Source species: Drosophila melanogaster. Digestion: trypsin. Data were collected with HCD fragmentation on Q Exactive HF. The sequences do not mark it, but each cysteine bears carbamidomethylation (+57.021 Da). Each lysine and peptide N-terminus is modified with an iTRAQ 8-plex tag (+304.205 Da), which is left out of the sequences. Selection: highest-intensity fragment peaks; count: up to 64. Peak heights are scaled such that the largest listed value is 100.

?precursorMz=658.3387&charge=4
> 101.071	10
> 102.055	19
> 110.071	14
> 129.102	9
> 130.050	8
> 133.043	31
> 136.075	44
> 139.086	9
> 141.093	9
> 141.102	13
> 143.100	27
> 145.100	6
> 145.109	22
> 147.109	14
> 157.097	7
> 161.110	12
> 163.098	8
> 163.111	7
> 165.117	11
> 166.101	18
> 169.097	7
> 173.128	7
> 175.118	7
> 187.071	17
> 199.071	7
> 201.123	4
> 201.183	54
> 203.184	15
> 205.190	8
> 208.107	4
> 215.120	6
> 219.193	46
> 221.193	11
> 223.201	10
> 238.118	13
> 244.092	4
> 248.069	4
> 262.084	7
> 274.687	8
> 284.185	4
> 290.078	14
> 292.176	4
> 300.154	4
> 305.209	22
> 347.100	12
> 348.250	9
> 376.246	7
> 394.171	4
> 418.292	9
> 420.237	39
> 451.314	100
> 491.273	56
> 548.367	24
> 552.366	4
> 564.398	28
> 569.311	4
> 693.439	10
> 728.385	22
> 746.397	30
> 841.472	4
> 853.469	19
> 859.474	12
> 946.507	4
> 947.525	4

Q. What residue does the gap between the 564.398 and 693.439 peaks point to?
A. The gap equals 129.041 and corresponds to glutamate (E), which has a residue mass of 129.043.

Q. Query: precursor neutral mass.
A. Result 2629.326 Da; calc: (m/z − 1.00728) × 4.

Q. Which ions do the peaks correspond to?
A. 451.31 (y1+ +K), 564.40 (y2+ +I), 693.44 (y3+ +E), 853.47 (y4+ +C), 420.24 (b1+ +D), 491.27 (b2+ +A), 746.40 (b5+ +PAS), 859.47 (b6+ +L), 946.51 (b7+ +S), 728.39 (b5-H2O+), 841.47 (b6-H2O+), 244.09 (GEG internal), 300.15 (GEL internal), 347.10 (CGE internal), 102.06 (imm. E), 133.04 (imm. C(cam)), 305.21 (cleaved tag)

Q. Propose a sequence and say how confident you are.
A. {"DAPASLSSCGEGELVCEIK": 0.99}